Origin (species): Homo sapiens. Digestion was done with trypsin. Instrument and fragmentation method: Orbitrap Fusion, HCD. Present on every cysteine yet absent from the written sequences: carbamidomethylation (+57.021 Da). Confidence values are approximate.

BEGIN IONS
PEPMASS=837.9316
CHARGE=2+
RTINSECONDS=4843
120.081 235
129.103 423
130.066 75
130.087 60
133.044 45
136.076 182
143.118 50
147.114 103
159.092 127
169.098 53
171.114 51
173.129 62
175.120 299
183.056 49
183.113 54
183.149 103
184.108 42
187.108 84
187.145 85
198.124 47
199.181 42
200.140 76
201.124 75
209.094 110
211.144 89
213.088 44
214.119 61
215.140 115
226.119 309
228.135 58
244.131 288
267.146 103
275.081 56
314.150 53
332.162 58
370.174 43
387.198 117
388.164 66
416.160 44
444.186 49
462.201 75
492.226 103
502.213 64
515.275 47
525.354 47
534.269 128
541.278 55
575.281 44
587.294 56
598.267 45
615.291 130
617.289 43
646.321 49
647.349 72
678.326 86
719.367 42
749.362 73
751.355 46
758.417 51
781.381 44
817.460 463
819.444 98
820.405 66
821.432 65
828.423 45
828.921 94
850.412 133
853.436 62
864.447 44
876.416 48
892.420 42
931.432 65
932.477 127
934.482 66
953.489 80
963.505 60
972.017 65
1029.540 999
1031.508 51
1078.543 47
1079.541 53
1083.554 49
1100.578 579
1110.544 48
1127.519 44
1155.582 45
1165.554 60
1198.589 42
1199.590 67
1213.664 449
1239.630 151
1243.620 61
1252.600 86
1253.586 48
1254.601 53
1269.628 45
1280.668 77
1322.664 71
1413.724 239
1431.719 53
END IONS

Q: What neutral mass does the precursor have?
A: Mass (neutral) 1673.849 Da, computed as (m/z − 1.00728) × 2.

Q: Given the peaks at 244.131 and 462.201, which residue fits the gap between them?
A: Between the peaks lies a gap of 218.070, matching tryptophan (W) with dioxidation, for which the residue mass is 218.069.

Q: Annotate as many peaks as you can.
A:
  175.12 y1 +R
  387.20 y3 +PD
  534.27 y4 +F
  647.35 y5 +I
  817.46 y7 +GL
  932.48 y8 +D
  1029.54 y9 +P
  515.28 y9 2+
  1100.58 y10 +A
  1213.66 y11 +L
  1431.72 y12 +W[Dioxidation]
  244.13 b2 +DK
  462.20 b3 +W[Dioxidation]
  575.28 b4 +L
  646.32 b5 +A
  370.17 y3-NH3
  1083.55 y10-NH3
  1413.72 y12-H2O
  226.12 b2-H2O
  444.19 b3-H2O
  828.92 precursor-H2O 2+
  143.12 int. GL-CO
  169.10 int. AP
  171.11 int. GL
  213.09 int. PD
  332.16 int. W[Dioxidation]L
  120.08 imm(F)
  159.09 imm(W)

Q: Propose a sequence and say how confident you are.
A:
#1 DKW[Dioxidation]LAPDGLIFPDR: 90%

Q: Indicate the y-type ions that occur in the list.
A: y1, y3, y4, y5, y7, y8, y9, y10, y11 and y12.

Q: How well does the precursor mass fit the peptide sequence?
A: The computed m/z is 837.9279; the error is therefore +4.4 ppm.